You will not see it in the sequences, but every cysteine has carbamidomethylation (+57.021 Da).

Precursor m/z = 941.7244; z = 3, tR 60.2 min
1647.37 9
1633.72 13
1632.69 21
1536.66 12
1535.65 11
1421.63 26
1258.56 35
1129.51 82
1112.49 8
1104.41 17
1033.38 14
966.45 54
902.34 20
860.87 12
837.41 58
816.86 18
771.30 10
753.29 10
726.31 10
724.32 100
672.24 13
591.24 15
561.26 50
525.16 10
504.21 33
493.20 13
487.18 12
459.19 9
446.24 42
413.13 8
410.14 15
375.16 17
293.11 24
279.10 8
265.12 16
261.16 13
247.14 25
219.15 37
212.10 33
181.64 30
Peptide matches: {"VFMDYDMMASPNYEYEIYDANNK": 0.99}
PTMs: none
Chemical formula: C125H175N27O42S3
Calculated mass: 2822.1550 Da
Mass error: -1.3 ppm
Share of listed intensity explained: 82%
Observed mass: 2822.151 Da
Residues the ladder does not order: V1-F2, M3-D4, Y5-D6, A20-N21, N22-K23
Fragment assignments: 261.16 y2, 446.24 y4, 561.26 y5, 724.32 y6, 837.41 y7, 966.45 y8, 1129.51 y9, 1258.56 y10, 1421.63 y11, 1535.65 y12, 816.86 y13++, 247.14 b2, 493.20 b4, 771.30 b6, 902.34 b7, 1033.38 b8, 1104.41 b9, 1112.49 y9-NH3, 753.29 b6-H2O, 219.15 a2, 212.10 int PN, 265.12 int YE-CO, 279.10 int DY, 293.11 int YE, 410.14 int MDY, 504.21 int PNYE, 525.16 int MDYD, 1536.66 y12 13C

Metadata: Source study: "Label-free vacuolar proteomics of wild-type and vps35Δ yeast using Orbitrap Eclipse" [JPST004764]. Material from Saccharomyces cerevisiae was analysed. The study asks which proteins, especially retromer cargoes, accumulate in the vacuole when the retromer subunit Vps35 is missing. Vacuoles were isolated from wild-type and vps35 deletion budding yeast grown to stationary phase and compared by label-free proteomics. Sample conditions: strain: BY4741; material: isolated vacuoles; genotype: wild type; time: stationary phase. The peptides come from proteins digested with trypsin. These are HCD spectra acquired on Orbitrap Eclipse.